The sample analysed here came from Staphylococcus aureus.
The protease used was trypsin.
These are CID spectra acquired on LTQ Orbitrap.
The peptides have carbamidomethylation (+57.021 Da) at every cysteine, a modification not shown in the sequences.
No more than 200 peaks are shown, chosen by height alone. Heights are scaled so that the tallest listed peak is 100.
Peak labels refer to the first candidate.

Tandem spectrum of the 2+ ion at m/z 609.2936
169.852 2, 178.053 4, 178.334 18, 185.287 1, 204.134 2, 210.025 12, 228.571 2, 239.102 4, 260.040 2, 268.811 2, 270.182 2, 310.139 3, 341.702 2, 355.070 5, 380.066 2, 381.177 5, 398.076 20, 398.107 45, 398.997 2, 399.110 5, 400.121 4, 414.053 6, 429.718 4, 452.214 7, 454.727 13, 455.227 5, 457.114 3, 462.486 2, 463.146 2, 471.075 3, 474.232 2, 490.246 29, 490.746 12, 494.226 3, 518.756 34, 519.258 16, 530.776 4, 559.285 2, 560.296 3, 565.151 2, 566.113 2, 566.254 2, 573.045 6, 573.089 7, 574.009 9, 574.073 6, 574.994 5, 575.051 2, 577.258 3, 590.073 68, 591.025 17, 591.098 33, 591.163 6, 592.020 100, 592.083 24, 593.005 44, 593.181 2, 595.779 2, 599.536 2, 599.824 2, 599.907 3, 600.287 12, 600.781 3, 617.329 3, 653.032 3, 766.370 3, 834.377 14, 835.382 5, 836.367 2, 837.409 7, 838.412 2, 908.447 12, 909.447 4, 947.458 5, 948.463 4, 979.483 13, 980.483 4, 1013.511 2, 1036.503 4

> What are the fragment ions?
239.102 is y2, 310.139 is y3, 381.177 is y4, 452.214 is y5, 454.727 is b9++, 455.227 is b9++ isotope, 490.246 is b10++, 490.746 is b10++ isotope, 518.756 is b11++, 519.258 is b11++ isotope, 566.254 is b5, 600.287 is precursor-H2O++, 600.781 is precursor-NH3++, 766.370 is b7, 837.409 is b8, 838.412 is b8 isotope, 908.447 is b9, 909.447 is b9 isotope, 979.483 is b10, 980.483 is b10 isotope, 1036.503 is b11

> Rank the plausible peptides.
HEEVASLAAAGY
Match probability: 99%

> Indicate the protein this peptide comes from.
Pyruvate oxidase (EQ90_03115, A0A2C9TPE6), residues 51 to 62 (other genes whose proteins hold it: 7).